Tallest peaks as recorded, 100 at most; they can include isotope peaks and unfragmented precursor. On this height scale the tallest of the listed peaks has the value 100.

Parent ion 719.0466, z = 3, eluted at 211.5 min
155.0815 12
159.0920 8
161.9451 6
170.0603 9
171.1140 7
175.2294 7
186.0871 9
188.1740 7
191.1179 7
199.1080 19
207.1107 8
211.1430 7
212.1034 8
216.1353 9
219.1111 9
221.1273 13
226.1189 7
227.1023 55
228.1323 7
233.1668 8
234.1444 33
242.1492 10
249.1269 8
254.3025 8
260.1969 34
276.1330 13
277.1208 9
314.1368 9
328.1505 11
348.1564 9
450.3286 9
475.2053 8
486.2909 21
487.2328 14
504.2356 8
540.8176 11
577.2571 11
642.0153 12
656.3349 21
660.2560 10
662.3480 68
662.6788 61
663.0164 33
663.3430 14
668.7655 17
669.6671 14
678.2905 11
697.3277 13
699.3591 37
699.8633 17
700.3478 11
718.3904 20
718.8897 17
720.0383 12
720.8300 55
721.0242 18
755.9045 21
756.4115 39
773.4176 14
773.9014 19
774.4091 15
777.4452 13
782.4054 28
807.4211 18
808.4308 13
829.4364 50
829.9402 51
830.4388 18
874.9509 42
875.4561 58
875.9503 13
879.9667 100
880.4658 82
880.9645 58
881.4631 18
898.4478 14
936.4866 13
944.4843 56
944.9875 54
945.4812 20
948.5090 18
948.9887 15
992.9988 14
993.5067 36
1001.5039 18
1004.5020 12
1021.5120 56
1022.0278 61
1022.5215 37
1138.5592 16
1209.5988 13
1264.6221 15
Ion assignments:
b2: 171.1140
y2-18: 216.1353
y2: 234.1444
internal PET: 328.1505
y9^2: 540.8176
y12^2: 699.3591
y12^2+i: 699.8633
y13^2: 755.9045
y7: 777.4452
b8: 829.4364
b8+i: 830.4388
y15^2: 879.9667
y15^2+i: 880.4658
y15^2+2i: 880.9645
y15^2+3i: 881.4631
y16^2: 944.4843
y16^2+i: 944.9875
y16^2+2i: 945.4812
y17^2: 992.9988
y18^2: 1021.5120
Proposed peptide: LGPETFLAMDRFPYVALSK [99%]
Modified residues: none
Mass error: -0.2 ppm
Explained intensity: 33%
Bonds covered: 10 of 18
Observed mass: 2154.118 Da
Order taken from the database: T5-F6, M9-D10, R11-F12, P13-L17, S18-K19

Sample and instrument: The analysed material came from Homo sapiens. Nuclear extracts pulled down with allele-specific DNA baits, dimethyl labelled or label-free, digested; nanoLC-MS/MS on Q Exactive. Nuclear proteome by FASP and strong anion exchange fractionation, 4 h gradient. The sample: strain: LoVo. The proteins had been digested by trypsin. Fragmentation = HCD.